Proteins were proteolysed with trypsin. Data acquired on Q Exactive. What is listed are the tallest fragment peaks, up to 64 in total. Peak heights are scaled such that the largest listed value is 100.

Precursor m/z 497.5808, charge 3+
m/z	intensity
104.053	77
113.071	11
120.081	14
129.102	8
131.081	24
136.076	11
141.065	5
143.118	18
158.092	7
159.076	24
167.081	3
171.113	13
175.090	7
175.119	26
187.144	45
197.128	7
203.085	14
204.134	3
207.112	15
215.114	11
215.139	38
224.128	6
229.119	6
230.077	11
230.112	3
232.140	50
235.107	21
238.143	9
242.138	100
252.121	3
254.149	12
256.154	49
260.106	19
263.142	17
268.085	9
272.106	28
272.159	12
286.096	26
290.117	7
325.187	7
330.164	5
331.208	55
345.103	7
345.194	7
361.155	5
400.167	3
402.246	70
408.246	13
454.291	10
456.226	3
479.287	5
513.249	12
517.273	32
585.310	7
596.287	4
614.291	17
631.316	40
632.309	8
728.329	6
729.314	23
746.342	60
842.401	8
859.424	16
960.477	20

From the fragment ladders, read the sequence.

Precursor m/z 497.5808, charge 3+, neutral mass 1489.721 Da.

y series (read from the C-terminus; start 19.018, water plus a proton):
y1 175.119: +156.101 = R
y2 232.140: +57.021 = G
y3 331.208: +99.068 = V
y4 402.246: +71.038 = A
y5 517.273: +115.027 = D
y6 631.316: +114.043 = N
y7 746.342: +115.026 = D
y8 859.424: +113.082 = L/I
y9 960.477: +101.053 = T
From: last y ion; to: whole peptide (MH+); difference: 530.25 = a stretch that the mass alone does not identify

b series read N-terminus first; origin at a proton (1.007):
b2 159.076: +158.069 = a gap that fits A + S, or G + T (order open)
b3 290.117: +131.041 = M
b4 361.155: +71.038 = A
b? 632.309: +271.154 = a stretch that the mass alone does not identify

Given the precursor mass, the b ion at 361.155 and the y ion at 960.477 break bonds that are 170.10 apart: a gap that fits A + V, or G + L/I (order open)

What the steps support is <gap 158.069>MA<gap 170.10>TLDNDAVGR; they leave the rest open. Any L could be I.

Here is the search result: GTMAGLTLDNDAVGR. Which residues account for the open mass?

The gap of 158.069 is GT, calculated 158.069.
The gap of 170.10 is GL, calculated 170.106.
Total: 1489.719 Da calculated, 1489.721 Da from the precursor.

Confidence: near certain, 99%
Fragment assignments:
M immonium	104.053
a2	131.081
b2-H2O	141.065
int GL-CO	143.118
y1-NH3	158.092
b2	159.076
int GL	171.113
int MA-CO	175.090
y1	175.119
int LT-CO	187.144
int LT-H2O	197.128
int MA	203.085
y2-NH3	215.114
int LT	215.139
int LD	229.119
int DN	230.077
y2	232.140
int GLT-H2O	254.149
int MAG	260.106
b3-H2O	272.106
int GLT	272.159
b3	290.117
int TLD	330.164
y3	331.208
int DND	345.103
b4	361.155
b5-H2O	400.167
y4	402.246
b6-H2O	513.249
y5	517.273
b7-H2O	614.291
y6	631.316
b7	632.309
y7-H2O	728.329
y7-NH3	729.314
y7	746.342
b9-H2O	842.401
y8	859.424
y9	960.477